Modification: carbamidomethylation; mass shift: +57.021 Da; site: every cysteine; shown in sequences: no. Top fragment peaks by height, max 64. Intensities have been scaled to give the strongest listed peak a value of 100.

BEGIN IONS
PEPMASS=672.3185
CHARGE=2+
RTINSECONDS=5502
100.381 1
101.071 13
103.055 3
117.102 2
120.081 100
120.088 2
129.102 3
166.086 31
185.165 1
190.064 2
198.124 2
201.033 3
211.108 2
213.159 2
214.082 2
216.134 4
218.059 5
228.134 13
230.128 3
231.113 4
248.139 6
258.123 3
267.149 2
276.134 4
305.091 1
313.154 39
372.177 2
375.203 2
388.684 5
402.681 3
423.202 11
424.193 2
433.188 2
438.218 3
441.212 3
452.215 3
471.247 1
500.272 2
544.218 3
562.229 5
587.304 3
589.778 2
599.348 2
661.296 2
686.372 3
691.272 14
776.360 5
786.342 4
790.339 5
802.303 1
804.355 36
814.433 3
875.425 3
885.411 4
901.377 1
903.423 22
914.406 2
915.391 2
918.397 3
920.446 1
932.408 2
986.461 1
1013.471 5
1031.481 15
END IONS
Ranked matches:
1. GCSKEEIVQFF - 99%
Formula: C60H90N14O19S | Mass error: -0.2 ppm | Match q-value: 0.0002 | Precursor neutral mass: 1342.622 Da
Fragment matches:
- 101.071: imm. Q
- 120.081: imm. F
- 166.086: y1
- 185.165: internal IV-CO
- 190.064: a2
- 198.124: internal SK-H2O
- 213.159: internal IV
- 216.134: internal SK
- 218.059: b2
- 228.134: internal VQ
- 248.139: internal QF-CO
- 276.134: internal QF
- 305.091: b3
- 313.154: y2
- 372.177: internal EEI
- 375.203: internal VQF
- 402.681: b7^2+
- 423.202: y3-H2O
- 433.188: b4
- 441.212: y3
- 452.215: b8^2+
- 471.247: internal EEIV
- 500.272: internal KEEI
- 544.218: b5-H2O
- 562.229: b5
- 589.778: b10^2+
- 691.272: b6
- 776.360: a7
- 786.342: b7-H2O
- 804.355: b7
- 875.425: a8
- 885.411: b8-H2O
- 903.423: b8
- 1013.471: b9-H2O
- 1031.481: b9

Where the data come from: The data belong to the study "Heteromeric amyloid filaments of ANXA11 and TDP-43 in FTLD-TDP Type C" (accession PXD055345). Material from Homo sapiens was analysed. Conditions of this sample: material: prefrontal cortex, sarkosyl-insoluble filament extract; clinical group: FTLD-TDP type C; extract: sarkosyl-insoluble, chymotrypsin digest; fraction: 3. Enzymatic digestion was performed using chymotrypsin. Precursors were fragmented using HCD; instrument: Q Exactive Plus.